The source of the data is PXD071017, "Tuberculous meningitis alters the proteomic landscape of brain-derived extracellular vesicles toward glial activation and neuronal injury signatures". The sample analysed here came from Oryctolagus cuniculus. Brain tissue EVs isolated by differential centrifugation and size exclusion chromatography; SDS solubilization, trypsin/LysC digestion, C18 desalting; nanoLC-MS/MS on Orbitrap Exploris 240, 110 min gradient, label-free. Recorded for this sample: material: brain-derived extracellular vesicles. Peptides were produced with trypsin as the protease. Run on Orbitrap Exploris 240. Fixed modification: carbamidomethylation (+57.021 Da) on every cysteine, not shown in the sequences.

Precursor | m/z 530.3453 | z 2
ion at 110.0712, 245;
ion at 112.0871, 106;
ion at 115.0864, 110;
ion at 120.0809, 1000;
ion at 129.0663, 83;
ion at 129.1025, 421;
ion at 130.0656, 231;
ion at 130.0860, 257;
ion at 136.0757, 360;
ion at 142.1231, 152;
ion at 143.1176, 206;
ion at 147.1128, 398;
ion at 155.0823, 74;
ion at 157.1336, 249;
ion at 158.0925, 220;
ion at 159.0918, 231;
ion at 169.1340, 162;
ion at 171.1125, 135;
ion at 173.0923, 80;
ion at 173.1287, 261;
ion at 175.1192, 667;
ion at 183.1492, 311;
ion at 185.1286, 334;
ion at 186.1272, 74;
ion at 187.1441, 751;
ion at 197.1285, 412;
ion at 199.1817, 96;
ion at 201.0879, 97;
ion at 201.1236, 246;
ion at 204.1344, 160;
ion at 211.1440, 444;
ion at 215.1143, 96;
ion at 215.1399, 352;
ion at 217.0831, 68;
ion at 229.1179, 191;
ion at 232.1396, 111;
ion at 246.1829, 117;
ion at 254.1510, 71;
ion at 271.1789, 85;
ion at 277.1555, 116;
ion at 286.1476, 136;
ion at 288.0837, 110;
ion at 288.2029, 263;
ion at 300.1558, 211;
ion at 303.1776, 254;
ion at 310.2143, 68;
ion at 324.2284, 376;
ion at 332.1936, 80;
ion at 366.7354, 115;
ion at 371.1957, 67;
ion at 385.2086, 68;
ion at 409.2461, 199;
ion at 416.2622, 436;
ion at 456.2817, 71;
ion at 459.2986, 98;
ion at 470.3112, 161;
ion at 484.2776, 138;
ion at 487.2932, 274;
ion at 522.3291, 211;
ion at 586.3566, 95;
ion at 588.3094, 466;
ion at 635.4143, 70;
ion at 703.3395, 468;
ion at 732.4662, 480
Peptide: LTIPIIYVK
Certainty: 0.99
Modifications: none | Calculated monoisotopic mass: 1058.6740 Da | Precursor mass error: +2.0 ppm | Share of listed intensity explained: 34% | Cleavages seen: 7 of 8 | Protein match: Glycogen synthase kinase 3 alpha (GSK3A, G1U0J7) | Residues the ladder does not order: L1-T2
Assignments:
ion at 110.0712, 245 unknown;
ion at 112.0871, 106 unknown;
ion at 115.0864, 110 unknown;
ion at 120.0809, 1000 unknown;
ion at 129.0663, 83 unknown;
ion at 129.1025, 421 y1-H2O;
ion at 130.0656, 231 unknown;
ion at 130.0860, 257 y1-NH3;
ion at 136.0757, 360 imm Y;
ion at 142.1231, 152 unknown;
ion at 143.1176, 206 unknown;
ion at 147.1128, 398 y1;
ion at 155.0823, 74 unknown;
ion at 157.1336, 249 unknown;
ion at 158.0925, 220 unknown;
ion at 159.0918, 231 unknown;
ion at 169.1340, 162 unknown;
ion at 171.1125, 135 unknown;
ion at 173.0923, 80 unknown;
ion at 173.1287, 261 unknown;
ion at 175.1192, 667 unknown;
ion at 183.1492, 311 unknown;
ion at 185.1286, 334 unknown;
ion at 186.1272, 74 unknown;
ion at 187.1441, 751 a2;
ion at 197.1285, 412 b2-H2O;
ion at 199.1817, 96 unknown;
ion at 201.0879, 97 unknown;
ion at 201.1236, 246 unknown;
ion at 204.1344, 160 unknown;
ion at 211.1440, 444 unknown;
ion at 215.1143, 96 unknown;
ion at 215.1399, 352 b2;
ion at 217.0831, 68 unknown;
ion at 229.1179, 191 unknown;
ion at 232.1396, 111 unknown;
ion at 246.1829, 117 y2;
ion at 254.1510, 71 unknown;
ion at 271.1789, 85 unknown;
ion at 277.1555, 116 unknown;
ion at 286.1476, 136 unknown;
ion at 288.0837, 110 unknown;
ion at 288.2029, 263 unknown;
ion at 300.1558, 211 unknown;
ion at 303.1776, 254 unknown;
ion at 310.2143, 68 b3-H2O;
ion at 324.2284, 376 int(IPI);
ion at 332.1936, 80 unknown;
ion at 366.7354, 115 y6^2;
ion at 371.1957, 67 unknown;
ion at 385.2086, 68 unknown;
ion at 409.2461, 199 y3;
ion at 416.2622, 436 unknown;
ion at 456.2817, 71 unknown;
ion at 459.2986, 98 unknown;
ion at 470.3112, 161 unknown;
ion at 484.2776, 138 unknown;
ion at 487.2932, 274 int(PIIY);
ion at 522.3291, 211 y4;
ion at 586.3566, 95 int(PIIYV);
ion at 588.3094, 466 unknown;
ion at 635.4143, 70 y5;
ion at 703.3395, 468 unknown;
ion at 732.4662, 480 y6
Probable second peptide in the scan: LAVEALSSLDGDLAGR/3 at m/z 529.62, with 175.12 = y1, 185.13 = b2, 232.14 = y2, 303.18 = y3, 416.26 = y4, 484.28 = b5, 588.31 = y6, 703.34 = y7